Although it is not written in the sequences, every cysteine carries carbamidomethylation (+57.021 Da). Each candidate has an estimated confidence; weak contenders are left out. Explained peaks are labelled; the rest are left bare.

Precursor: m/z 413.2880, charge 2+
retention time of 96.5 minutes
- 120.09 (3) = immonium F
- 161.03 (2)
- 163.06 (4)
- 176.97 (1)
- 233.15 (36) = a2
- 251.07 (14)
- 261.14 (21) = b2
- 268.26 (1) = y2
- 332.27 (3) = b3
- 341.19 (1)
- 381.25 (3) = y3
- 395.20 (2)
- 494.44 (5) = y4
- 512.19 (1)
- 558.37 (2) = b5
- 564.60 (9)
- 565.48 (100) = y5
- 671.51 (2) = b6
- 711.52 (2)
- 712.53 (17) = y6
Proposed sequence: LFALLIK(+8)
Certainty: very high
Chemical formula: C36[13C]6H72N6[15N]2O8 | Share of listed intensity explained: 84% | Protein's organism: Staphylococcus aureus | Observed mass: 824.561 Da | Residues the ladder does not order: none

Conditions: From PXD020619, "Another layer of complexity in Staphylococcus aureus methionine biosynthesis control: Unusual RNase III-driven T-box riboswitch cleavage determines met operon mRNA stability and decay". The sample analysed here came from Staphylococcus aureus subsp. aureus str. Newman. Enzyme used for proteolysis: trypsin. Fragmentation technique: CID. MS2 resolution: low (0.5 m/z tolerance).